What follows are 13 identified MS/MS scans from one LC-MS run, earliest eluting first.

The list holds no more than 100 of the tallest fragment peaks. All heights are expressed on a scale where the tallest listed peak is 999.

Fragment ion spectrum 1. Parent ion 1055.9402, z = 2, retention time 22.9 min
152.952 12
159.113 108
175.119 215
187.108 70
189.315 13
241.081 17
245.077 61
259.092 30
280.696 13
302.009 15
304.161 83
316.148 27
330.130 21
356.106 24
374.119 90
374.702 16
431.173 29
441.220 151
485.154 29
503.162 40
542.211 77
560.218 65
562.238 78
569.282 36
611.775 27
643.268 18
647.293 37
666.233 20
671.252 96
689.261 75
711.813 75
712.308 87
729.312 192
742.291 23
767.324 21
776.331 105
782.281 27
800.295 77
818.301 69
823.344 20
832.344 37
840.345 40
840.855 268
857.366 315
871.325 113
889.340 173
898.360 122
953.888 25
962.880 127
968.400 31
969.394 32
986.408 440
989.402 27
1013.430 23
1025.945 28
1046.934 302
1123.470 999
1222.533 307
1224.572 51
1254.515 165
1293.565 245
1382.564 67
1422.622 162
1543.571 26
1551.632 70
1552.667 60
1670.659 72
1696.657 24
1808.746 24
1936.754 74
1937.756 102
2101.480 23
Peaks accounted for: y1+ +R (175.119); y2+ +E (304.161); y3+ +H (441.220); y4+ +Q (569.282); y5+ +C(+57.02) (729.312); y6+ +Q (857.366); y7+ +E (986.408); y8+ +H (1123.470); y8++ (562.238); y9+ +V (1222.533); y9++ (611.775); y10+ +A (1293.565); y10++ (647.293); y11+ +E (1422.622); y11++ (711.813); y12+ +E (1551.632); y12++ (776.331); y13++ +E (840.855); y14++ +D (898.360); y15++ +E (962.880); b2+ +SV (187.108); b3+ +E (316.148); b4+ +D (431.173); b5+ +E (560.218); b6+ +E (689.261); b7+ +E (818.301); b8+ +A (889.340); b11+ +VHE (1254.515); b12+ +Q (1382.564); b14+ +C(+57.02)Q (1670.659); b16+ +HE (1936.754); y6-NH3+ (840.345); y7-H2O+ (968.400); y7-NH3+ (969.394); y12-H2O++ (767.324); y13-NH3++ (832.344); y15-H2O++ (953.888); b5-H2O+ (542.211); b6-H2O+ (671.252); b7-H2O+ (800.295); b8-H2O+ (871.325); a2+ (159.113); parent-H2O++ (1046.934); int EE-H2O (241.081); int ED (245.077); int EE (259.092); int EEA (330.130); int EDE-H2O (356.106); int EDE (374.119); int EDEE (503.162); b16+ M+1 (1937.756)
ID: SVEDEEEAVHEQC(+57.02)QHER
Estimated confidence: firm

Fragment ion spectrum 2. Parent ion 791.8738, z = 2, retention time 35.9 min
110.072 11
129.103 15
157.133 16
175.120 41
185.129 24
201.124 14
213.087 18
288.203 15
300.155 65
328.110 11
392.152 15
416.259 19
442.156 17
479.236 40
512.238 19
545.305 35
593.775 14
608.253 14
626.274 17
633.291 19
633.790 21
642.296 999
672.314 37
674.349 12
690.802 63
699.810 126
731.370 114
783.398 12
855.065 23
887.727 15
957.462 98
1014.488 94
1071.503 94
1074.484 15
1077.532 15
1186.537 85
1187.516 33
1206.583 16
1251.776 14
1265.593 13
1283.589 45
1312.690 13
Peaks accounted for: y1+ +R (175.120); y2+ +I (288.203); y3+ +Q (416.259); y4+ +E (545.305); y5+ +E (674.349); y6+ +G (731.370); y8+ +PE (957.462); y8++ (479.236); y9+ +G (1014.488); y10+ +G (1071.503); y11+ +N(+0.98) (1186.537); y11++ (593.775); y12+ +P (1283.589); y12++ (642.296); y13++ +D (699.810); b2+ +LA (185.129); b3+ +D (300.155); b5+ +PN(+0.98) (512.238); b7+ +GG (626.274); y12-H2O+ (1265.593); y12-H2O++ (633.291); y12-NH3++ (633.790); y13-H2O++ (690.802); a2+ (157.133); int DP (213.087)
ID: LADPN(+0.98)GGPEGEEQIR
Estimated confidence: firm

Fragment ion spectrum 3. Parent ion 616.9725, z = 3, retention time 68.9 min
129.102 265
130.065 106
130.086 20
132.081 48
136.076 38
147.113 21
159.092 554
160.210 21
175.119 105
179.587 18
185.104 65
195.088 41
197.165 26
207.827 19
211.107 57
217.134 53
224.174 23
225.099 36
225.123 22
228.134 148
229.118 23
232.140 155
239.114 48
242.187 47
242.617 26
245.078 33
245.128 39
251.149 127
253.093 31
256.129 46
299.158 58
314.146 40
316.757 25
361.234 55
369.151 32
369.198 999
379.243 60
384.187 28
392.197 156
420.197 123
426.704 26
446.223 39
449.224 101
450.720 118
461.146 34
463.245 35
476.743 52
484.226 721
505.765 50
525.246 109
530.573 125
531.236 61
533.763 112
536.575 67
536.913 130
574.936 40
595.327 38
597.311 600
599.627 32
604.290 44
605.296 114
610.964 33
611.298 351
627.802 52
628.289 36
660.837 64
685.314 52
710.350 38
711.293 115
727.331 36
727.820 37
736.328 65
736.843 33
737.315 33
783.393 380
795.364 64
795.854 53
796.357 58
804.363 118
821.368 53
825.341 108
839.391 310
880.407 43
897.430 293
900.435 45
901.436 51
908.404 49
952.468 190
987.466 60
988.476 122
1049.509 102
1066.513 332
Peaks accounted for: y1+ +R (175.119); y2+ +G (232.140); y3+ +H (369.198); y3++ (185.104); y4+ +D (484.226); y4++ (242.617); y5+ +L (597.311); y5++ (299.158); y6+ +W (783.393); y6++ (392.197); y7+ +N (897.430); y7++ (449.224); y8++ +L (505.765); y10++ +DE (627.802); y11++ +D (685.314); y13++ +HT (804.363); y13+++ (536.575); b2+ +KL (242.187); b3+ +H (379.243); b5+ +TD (595.327); b6+ +D (710.350); b7+ +E (839.391); b7++ (420.197); b8+ +L (952.468); b8++ (476.743); b9+ +N (1066.513); b9++ (533.763); y7-NH3+ (880.407); y12-NH3++ (727.331); y13-H2O++ (795.364); y13-NH3++ (795.854); b2-H2O+ (224.174); b3-H2O+ (361.234); b7-H2O+ (821.368); b9-NH3+ (1049.509); b9-NH3++ (525.246); parent-H2O+++ (610.964); parent-NH3+++ (611.298); int HG (195.088); int DH-CO (225.099); int LN (228.134); int LD (229.118); int HT (239.114); int DE (245.078); int LH (251.149); int DH (253.093); imm. W (159.092); y13+++ M+1 (536.913); y13-NH3++ M+1 (796.357)
ID: KLHTDDELNWLDHGR
Estimated confidence: firm

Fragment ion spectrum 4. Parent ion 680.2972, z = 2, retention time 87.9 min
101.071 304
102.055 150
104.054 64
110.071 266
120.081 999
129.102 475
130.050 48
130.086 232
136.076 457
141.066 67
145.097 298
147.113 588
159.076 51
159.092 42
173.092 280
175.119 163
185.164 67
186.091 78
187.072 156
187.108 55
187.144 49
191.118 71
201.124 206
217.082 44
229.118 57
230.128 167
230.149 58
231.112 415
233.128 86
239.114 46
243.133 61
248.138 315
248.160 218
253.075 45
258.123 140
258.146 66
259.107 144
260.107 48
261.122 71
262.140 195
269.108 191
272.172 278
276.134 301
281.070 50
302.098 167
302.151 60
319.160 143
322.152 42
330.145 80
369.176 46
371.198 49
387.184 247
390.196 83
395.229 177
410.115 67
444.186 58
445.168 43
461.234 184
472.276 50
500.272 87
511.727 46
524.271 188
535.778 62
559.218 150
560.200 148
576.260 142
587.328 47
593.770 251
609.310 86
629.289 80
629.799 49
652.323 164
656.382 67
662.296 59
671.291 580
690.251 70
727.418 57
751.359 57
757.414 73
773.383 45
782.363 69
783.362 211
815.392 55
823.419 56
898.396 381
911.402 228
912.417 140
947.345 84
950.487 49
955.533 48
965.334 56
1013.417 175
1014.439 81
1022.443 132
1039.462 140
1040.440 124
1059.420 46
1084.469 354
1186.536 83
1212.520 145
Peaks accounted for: y1+ +K (147.113); y2+ +T (248.160); y3+ +F (395.229); y4+ +E (524.271); y5+ +Q (652.323); y6+ +M (783.362); y7+ +D (898.396); y8+ +D (1013.417); y9+ +A (1084.469); b2+ +QF (276.134); y1-H2O+ (129.102); y1-NH3+ (130.086); y2-H2O+ (230.149); b2-H2O+ (258.123); b2-NH3+ (259.107); b3-NH3+ (330.145); b4-H2O+ (444.186); b4-NH3+ (445.168); b5-H2O+ (559.218); b5-NH3+ (560.200); b6-H2O+ (690.251); a1+ (101.071); a2+ (248.138); parent-H2O++ (671.291); int AD-CO (159.076); int AD (187.072); int MQ (260.107); int ADD (302.098); imm. E (102.055); imm. M (104.054); imm. F (120.081)
ID: QFADDMQEFTK
Estimated confidence: firm

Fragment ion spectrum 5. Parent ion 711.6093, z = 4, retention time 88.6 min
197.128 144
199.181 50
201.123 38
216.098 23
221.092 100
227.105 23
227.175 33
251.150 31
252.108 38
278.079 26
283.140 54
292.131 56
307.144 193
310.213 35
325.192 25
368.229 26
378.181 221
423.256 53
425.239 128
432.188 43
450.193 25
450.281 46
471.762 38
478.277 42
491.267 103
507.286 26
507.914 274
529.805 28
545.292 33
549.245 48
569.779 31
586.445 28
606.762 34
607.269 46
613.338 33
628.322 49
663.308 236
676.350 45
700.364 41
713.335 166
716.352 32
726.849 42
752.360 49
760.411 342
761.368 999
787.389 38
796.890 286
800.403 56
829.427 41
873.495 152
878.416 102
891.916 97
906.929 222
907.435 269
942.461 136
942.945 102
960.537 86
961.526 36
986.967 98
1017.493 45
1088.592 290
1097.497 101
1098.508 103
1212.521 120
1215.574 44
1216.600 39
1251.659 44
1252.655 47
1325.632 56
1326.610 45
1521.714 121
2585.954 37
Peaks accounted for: y2+ +C(+57.02)K (307.144); y3+ +A (378.181); y4+ +I (491.267); y5+ +H (628.322); y7+ +TA (800.403); y9+ +C(+57.02)H (1097.497); y9++ (549.245); y10+ +D (1212.521); y10++ (606.762); y11+ +L (1325.632); y11++ (663.308); y13+ +PV (1521.714); y13++ (761.368); y13+++ (507.914); y14++ +A (796.890); y15++ +Y (878.416); y16++ +G (906.929); y17++ +A (942.461); b2+ +IL (227.175); b4+ +NH (478.277); b7+ +PGQ (760.411); b8+ +I (873.495); b9+ +S (960.537); b11+ +AG (1088.592); b12+ +Y (1251.659); y13-H2O++ (752.360); b9-H2O++ (471.762); b10-H2O++ (507.286); a2+ (199.181); a4+ (450.281); int PV (197.128); int IS (201.123); int SAG (216.098); int GY (221.092); int HI (251.150); int NH (252.108); int PGQ (283.140); int AGY (292.131); int PVL (310.213); int PVLD (425.239); y10++ M+1 (607.269); y16++ M+1 (907.435); y9+ M+1 (1098.508); b12+ M+1 (1252.655)
ID: ILNHPGQISAGYAPVLDC(+57.02)HTAHIAC(+57.02)K
Estimated confidence: firm

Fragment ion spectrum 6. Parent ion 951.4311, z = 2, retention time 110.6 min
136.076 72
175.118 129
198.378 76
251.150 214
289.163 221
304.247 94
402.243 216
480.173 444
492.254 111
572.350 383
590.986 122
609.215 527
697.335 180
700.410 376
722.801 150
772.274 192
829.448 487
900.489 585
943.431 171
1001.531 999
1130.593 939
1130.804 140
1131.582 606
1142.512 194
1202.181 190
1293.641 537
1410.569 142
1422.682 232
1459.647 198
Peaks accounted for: y1+ +R (175.118); y2+ +N (289.163); y3+ +L (402.243); y5+ +GL (572.350); y6+ +Q (700.410); y7+ +E (829.448); y8+ +A (900.489); y9+ +T (1001.531); y10+ +E (1130.593); y11+ +Y (1293.641); imm. Y (136.076)
ID: (+42.01)-KYC(+57.02)DYETAEQGLLNR
Estimated confidence: good

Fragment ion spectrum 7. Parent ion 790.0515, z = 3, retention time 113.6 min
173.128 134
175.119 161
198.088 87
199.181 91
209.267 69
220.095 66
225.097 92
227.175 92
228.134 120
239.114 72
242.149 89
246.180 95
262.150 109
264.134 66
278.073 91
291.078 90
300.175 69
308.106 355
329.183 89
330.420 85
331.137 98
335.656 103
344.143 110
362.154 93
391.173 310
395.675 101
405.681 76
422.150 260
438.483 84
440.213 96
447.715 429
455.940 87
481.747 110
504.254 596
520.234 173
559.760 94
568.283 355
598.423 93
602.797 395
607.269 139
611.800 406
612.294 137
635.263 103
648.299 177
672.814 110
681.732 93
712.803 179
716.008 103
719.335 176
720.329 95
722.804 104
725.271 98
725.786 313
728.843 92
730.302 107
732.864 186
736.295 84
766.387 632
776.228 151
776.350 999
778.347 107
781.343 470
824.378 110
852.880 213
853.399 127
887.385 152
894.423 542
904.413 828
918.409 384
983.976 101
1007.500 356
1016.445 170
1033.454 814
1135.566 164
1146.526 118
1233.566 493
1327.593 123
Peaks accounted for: y1+ +R (175.119); y2+ +S (262.150); y4+ +EE (520.234); y5+ +Q (648.299); y6+ +A (719.335); y7+ +G (776.350); y8+ +Q (904.413); y9+ +E (1033.454); y10+ +L (1146.526); y11+ +S (1233.566); b2+ +SH (225.097); b3+ +H (362.154); b6+ +YQQ (781.343); b6++ (391.173); b7+ +L (894.423); b7++ (447.715); b8+ +L (1007.500); b8++ (504.254); b9+ +Q (1135.566); b9++ (568.283); b10++ +S (611.800); b12++ +LE (732.864); y8-NH3+ (887.385); y12-NH3++ (672.814); y13-H2O++ (728.843); b3-H2O+ (344.143); b5-H2O+ (635.263); b10-H2O++ (602.797); int LL-CO (199.181); int LL (227.175); int QL (242.149); int LQS (329.183)
ID: SHHYQQLLQSLEQGAQEESR
Estimated confidence: firm

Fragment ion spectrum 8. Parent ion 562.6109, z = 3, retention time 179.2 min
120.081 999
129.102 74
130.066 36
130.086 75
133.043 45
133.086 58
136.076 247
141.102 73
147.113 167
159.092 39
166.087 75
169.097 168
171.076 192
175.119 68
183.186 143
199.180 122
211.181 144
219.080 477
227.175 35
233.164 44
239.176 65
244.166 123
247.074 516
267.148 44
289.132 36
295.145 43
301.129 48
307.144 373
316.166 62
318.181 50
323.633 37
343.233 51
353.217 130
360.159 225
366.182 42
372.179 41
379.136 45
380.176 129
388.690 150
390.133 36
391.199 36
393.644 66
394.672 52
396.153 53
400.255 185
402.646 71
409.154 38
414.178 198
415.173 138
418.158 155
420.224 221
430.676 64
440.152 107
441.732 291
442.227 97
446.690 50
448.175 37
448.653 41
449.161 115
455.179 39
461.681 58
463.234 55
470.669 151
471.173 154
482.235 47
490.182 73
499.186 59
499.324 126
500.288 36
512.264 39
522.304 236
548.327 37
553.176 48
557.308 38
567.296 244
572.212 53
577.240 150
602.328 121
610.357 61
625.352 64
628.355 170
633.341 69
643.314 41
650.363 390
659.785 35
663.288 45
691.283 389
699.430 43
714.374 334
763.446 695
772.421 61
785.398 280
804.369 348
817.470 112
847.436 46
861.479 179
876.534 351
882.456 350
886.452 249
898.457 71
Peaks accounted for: y1+ +K (147.113); y2+ +C(+57.02) (307.144); y3+ +L (420.224); y4+ +F (567.296); y6+ +AF (785.398); y7+ +P (882.456); y7++ (441.732); b3+ +FEH (414.178); b4+ +Y (577.240); b5+ +N (691.283); b6+ +I (804.369); y1-H2O+ (129.102); y1-NH3+ (130.086); y2-H2O+ (289.132); a5+ (663.288); int PAF (316.166); int AFF (366.182); int YNI (391.199); int HYN (415.173); int PAFF (463.234); imm. F (120.081); imm. C(cam) (133.043); imm. Y (136.076)
ID: FEHYNIPAFFLC(+57.02)K
Estimated confidence: firm

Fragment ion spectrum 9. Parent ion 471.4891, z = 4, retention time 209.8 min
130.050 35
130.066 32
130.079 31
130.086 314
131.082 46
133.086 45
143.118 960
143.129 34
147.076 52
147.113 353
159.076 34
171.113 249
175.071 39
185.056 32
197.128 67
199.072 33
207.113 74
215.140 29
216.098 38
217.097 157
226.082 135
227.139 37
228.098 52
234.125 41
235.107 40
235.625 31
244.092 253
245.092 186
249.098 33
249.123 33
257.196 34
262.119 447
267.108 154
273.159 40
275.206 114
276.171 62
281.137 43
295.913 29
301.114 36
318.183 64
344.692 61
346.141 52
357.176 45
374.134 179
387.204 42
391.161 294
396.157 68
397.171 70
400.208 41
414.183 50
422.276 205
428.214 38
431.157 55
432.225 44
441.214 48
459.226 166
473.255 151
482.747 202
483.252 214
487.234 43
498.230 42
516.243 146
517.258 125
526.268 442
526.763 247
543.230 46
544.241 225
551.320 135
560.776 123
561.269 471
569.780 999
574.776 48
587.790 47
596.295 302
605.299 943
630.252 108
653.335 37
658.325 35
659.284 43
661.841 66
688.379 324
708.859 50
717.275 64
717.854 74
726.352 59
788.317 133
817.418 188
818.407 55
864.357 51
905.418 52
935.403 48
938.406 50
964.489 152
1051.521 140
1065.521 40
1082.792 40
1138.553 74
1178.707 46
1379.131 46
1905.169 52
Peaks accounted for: y1+ +K (147.113); y2+ +K (275.206); y3+ +F (422.276); y4+ +E (551.320); y5+ +H (688.379); y5++ (344.692); y6+ +E (817.418); y7+ +F (964.489); y7++ (482.747); y8+ +S (1051.521); y8++ (526.268); y9+ +S (1138.553); y9++ (569.780); y10++ +A (605.299); y11++ +L (661.841); b2+ +GL (171.113); b3+ +F (318.183); b4+ +N (432.225); b5+ +E (561.269); y1-NH3+ (130.086); y2-H2O+ (257.196); y6-H2O++ (400.208); y8-H2O++ (517.258); y9-H2O++ (560.776); y10-H2O++ (596.295); y12-NH3++ (717.854); b5-NH3+ (544.241); a2+ (143.118); int AS-CO (131.082); int SS-CO (147.076); int AS (159.076); int SS (175.071); int SF-CO (207.113); int NE-CO (216.098); int SF-H2O (217.097); int NE-H2O (226.082); int FN-CO (234.125); int SF (235.107); int NE (244.092); int EH-H2O (249.098); int FN (262.119); int EH (267.108); int FK (276.171); int NEL (357.176); int FNE (391.161); int NELA (428.214); y7++ M+1 (483.252)
ID: GLFNELASSFEHEFKK
Estimated confidence: firm

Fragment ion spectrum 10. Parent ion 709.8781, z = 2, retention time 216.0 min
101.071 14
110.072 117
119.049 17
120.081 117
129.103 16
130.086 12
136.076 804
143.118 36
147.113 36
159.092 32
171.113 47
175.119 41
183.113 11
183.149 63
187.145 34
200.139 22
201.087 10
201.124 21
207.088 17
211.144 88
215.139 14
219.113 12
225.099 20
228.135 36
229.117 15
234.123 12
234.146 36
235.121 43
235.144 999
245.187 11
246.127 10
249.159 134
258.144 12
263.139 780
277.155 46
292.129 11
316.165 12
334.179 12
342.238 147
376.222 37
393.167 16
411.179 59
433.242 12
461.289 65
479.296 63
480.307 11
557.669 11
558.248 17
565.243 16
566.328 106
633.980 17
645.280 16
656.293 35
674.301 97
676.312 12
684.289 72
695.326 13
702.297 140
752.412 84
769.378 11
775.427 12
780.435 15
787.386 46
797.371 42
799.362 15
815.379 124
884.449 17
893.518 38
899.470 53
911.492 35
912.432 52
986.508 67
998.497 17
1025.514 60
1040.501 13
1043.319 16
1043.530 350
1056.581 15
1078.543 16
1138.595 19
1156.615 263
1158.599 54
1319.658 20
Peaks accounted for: y2+ +LL (245.187); y3+ +P (342.238); y4+ +H (479.296); y5+ +S (566.328); y6+ +W (752.412); y7+ +F (899.470); y8+ +S (986.508); y9+ +G (1043.530); y10+ +I (1156.615); b2+ +VY (263.139); b3+ +I (376.222); b4+ +G (433.242); y4-H2O+ (461.289); y9-H2O+ (1025.514); y10-H2O+ (1138.595); a2+ (235.144); int IG-CO (143.118); int IG (171.113); int PL-CO (183.149); int SH-H2O (207.088); int PL (211.144); int SH (225.099); int YI-CO (249.159); int IGS (258.144); int YI (277.155); int GSF (292.129); int WSH-H2O (393.167); int WSH (411.179); int FWSH (558.248); imm. H (110.072); imm. F (120.081); imm. Y (136.076); imm. W (159.092)
ID: VYIGSFWSHPLL
Estimated confidence: firm

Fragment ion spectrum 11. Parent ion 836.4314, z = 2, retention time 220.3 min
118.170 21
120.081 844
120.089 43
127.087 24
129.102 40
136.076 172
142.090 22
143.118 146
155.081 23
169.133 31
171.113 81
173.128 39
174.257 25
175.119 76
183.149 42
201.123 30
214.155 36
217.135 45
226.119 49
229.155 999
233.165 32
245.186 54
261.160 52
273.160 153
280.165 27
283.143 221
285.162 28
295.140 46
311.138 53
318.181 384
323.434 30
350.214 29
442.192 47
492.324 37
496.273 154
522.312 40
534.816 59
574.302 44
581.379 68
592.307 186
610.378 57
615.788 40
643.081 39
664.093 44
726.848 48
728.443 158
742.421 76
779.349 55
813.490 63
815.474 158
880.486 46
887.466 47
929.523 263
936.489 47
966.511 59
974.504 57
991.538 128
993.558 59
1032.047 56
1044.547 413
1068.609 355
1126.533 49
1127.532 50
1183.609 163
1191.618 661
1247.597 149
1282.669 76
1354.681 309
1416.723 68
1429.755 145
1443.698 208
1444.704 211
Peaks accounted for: y2+ +PL (229.155); y5+ +RPV (581.379); y6+ +F (728.443); y7+ +S (815.474); y8+ +N (929.523); y9+ +D (1044.547); y10+ +F (1191.618); y11+ +Y (1354.681); b2+ +GL (171.113); b3+ +F (318.181); b10+ (1247.597); b12+ +PV (1443.698); b10-NH3++ (615.788); a2+ (143.118); int LF-CO (233.165); int LF (261.160); int FY-CO (283.143); int FY (311.138); imm. F (120.081); imm. Y (136.076); b12+ M+1 (1444.704)
ID: GLFYFDNSFRPVPL
Estimated confidence: firm

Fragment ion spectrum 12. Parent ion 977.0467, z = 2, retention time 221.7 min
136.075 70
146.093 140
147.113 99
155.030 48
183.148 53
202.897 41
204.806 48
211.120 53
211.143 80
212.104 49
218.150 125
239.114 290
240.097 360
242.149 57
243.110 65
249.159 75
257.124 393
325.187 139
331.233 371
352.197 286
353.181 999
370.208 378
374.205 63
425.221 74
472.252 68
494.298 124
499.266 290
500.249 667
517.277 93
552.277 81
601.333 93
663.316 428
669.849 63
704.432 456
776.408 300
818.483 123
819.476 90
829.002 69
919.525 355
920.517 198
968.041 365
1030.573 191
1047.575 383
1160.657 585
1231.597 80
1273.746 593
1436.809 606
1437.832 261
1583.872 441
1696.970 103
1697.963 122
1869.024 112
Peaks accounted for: y1+ +K (147.113); y2+ +A (218.150); y3+ +L (331.233); y4+ +Y (494.298); y6+ +PL (704.432); y7+ +N (818.483); y8+ +T (919.525); y9+ +Q (1047.575); y10+ +L (1160.657); y11+ +L (1273.746); y12+ +Y (1436.809); y13+ +F (1583.872); y14+ +L (1696.970); b2+ +QQ (257.124); b3+ +L (370.208); b4+ +F (517.277); b2-H2O+ (239.114); b2-NH3+ (240.097); b3-H2O+ (352.197); b3-NH3+ (353.181); b4-H2O+ (499.266); b4-NH3+ (500.249); b5-NH3+ (663.316); parent-H2O++ (968.041); int PL-CO (183.148); int PL (211.143); int NP (212.104); int QL (242.149); int NPL (325.187); int PLY (374.205); int QLFY (552.277); imm. Y (136.075); y14+ M+1 (1697.963)
ID: QQLFYLLQTNPLYLAK
Estimated confidence: firm

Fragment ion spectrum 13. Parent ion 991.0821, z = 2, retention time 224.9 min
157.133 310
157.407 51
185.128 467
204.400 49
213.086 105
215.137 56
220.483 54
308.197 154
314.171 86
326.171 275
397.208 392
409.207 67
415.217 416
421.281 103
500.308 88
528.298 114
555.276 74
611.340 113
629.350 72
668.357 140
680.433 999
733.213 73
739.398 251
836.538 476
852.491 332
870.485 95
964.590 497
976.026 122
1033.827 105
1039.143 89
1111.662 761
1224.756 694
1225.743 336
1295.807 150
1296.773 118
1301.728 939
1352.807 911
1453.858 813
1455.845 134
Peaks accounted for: y7+ (680.433); y8+ +R (836.538); y9+ +Q (964.590); y10+ +F (1111.662); y11+ +L (1224.756); y12+ +A (1295.807); y13+ +G (1352.807); y14+ +T (1453.858); b2+ +AL (185.128); b3+ +E (314.171); b4+ +T (415.217); b5+ +L (528.298); b6+ +T (629.350); b9+ +GAL (870.485); b12+ +FQR (1301.728); b4-H2O+ (397.208); b6-H2O+ (611.340); b7-H2O+ (668.357); b8-H2O+ (739.398); b9-H2O+ (852.491); a2+ (157.133); a5+ (500.308); int TL (215.137); int PPL (308.197); int PPLI (421.281)
ID: ALETLTGALFQRPPLIAAV
Estimated confidence: firm

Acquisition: The biological source of the sample is Homo sapiens. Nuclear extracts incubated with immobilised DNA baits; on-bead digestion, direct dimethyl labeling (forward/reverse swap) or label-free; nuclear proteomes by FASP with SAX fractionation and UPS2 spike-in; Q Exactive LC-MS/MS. Experimental condition: material: peripheral blood mononuclear cell nuclear extract; treatment: none (nuclear proteome); extract: nuclear extract, FASP digest; method: label-free, SAX fractionation; fraction: SAX pH 4. Frag. method: HCD.